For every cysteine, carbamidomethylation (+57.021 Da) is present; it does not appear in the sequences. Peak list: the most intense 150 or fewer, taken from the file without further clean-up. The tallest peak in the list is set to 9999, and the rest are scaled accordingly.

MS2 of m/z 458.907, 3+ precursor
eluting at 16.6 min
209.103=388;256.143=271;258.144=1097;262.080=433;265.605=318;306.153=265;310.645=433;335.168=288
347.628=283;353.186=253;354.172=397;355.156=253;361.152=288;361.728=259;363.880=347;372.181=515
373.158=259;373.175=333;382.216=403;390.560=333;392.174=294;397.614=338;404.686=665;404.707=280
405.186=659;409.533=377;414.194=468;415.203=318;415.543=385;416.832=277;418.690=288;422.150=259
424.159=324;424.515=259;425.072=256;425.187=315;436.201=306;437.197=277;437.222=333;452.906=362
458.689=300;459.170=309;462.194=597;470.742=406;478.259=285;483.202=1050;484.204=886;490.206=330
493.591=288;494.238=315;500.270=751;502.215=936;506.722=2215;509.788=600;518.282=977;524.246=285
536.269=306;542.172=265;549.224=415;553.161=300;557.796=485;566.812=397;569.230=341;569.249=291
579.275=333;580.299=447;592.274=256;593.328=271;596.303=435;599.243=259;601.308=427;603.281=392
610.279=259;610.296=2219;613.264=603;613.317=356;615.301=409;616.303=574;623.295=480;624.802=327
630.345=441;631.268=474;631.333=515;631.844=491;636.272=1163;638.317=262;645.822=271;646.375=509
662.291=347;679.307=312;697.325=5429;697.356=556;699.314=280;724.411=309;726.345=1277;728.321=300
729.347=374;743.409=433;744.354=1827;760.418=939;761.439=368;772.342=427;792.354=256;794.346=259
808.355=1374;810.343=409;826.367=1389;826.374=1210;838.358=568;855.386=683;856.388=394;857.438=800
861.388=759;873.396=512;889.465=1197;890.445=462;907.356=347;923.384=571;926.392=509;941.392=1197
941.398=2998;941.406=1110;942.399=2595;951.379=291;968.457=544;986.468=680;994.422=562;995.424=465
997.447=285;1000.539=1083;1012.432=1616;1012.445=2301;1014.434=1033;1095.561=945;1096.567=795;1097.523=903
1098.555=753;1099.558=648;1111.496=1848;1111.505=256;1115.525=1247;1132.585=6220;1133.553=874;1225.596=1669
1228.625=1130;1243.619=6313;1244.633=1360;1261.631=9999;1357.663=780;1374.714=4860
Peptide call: IEDKENKEIEK
Assignment confidence: confident
Modified residues: none; Calculated monoisotopic mass: 1373.7038 Da; Share of listed intensity explained: 34%; Backbone bonds with an ion: 8 of 10; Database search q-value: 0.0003; Observed mass: 1373.699 Da; Residues whose order the peaks leave open: D3-K4, I9-E10
Peaks accounted for: 518.282 -> y4 | 646.375 -> y5 | 760.418 -> y6 | 889.465 -> y7 | 1132.585 -> y9 | 1261.631 -> y10 | 615.301 -> b5 | 729.347 -> b6 | 857.438 -> b7 | 986.468 -> b8 | 1228.625 -> b10 | 258.144 -> y2-H2O | 500.270 -> y4-H2O | 1000.539 -> y8-NH3 | 557.796 -> y9-H2O²⁺ | 1243.619 -> y10-H2O | 968.457 -> b8-H2O | 452.906 -> precursor-H2O³⁺ | 1374.714 -> precursor | 373.175 -> int. EDK | 502.215 -> int. EDKE | 1244.633 -> y10-H2O+i

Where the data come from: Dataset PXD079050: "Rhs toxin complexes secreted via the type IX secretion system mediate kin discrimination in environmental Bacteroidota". The specimen is from Chryseobacterium nematophagum. Experimental condition: material: culture supernatant (secreted proteins); genotype: wild type; time: overnight culture; extract: TCA precipitation. The enzyme used for digestion was trypsin. The spectra were recorded on timsTOF HT.